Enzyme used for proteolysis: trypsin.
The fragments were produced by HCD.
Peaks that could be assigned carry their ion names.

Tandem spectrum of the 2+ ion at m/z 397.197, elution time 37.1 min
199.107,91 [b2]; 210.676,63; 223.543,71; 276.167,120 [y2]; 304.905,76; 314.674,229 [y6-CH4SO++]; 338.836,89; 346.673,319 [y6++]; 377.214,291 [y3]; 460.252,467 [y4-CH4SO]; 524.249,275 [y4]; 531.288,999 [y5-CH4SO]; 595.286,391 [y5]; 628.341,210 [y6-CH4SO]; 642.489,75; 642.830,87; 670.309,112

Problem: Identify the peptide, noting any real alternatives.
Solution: TPAM(+15.99)TTR (99%)